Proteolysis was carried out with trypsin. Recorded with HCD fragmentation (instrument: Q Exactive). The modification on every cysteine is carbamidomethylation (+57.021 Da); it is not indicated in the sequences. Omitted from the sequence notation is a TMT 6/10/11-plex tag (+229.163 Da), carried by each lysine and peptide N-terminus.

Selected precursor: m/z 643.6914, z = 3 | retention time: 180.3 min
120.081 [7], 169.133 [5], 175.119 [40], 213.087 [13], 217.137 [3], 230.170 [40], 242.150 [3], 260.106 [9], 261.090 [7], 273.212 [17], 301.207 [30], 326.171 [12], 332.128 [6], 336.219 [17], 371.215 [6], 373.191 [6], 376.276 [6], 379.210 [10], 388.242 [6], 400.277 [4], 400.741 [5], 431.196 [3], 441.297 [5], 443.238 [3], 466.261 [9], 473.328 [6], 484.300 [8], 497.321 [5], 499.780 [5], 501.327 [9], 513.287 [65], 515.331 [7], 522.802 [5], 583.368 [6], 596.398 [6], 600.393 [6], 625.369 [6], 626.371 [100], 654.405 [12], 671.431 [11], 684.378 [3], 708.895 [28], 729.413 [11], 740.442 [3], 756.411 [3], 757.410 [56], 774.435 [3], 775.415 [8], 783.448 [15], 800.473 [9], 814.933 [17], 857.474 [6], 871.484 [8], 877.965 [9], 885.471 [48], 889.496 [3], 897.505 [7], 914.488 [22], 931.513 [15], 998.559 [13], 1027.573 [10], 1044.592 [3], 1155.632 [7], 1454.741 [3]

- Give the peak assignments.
  175.119 = y1; 213.087 = int PD; 230.170 = intact tag; 242.150 = int QI; 260.106 = int MQ; 261.090 = int ME; 273.212 = a1; 301.207 = b1; 326.171 = int PDL; 332.128 = int MEA; 336.219 = y6^2+; 371.215 = y3-NH3; 373.191 = int LMQ; 388.242 = y3; 400.741 = y7^2+; 431.196 = int MEAV; 466.261 = y8^2+; 484.300 = y4-NH3; 501.327 = y4; 513.287 = b3; 522.802 = y9^2+; 583.368 = y5-NH3; 600.393 = y5; 626.371 = b4; 654.405 = y6-NH3; 671.431 = y6; 708.895 = y12^2+; 729.413 = a5; 757.410 = b5; 783.448 = y7-NH3; 800.473 = y7; 814.933 = y14^2+; 857.474 = a6; 885.471 = b6; 914.488 = y8-NH3; 931.513 = y8; 998.559 = b7; 1027.573 = y9-NH3; 1044.592 = y9; 1155.632 = y10-NH3

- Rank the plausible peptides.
  1. APDLMQIMEAVLGRR 0.99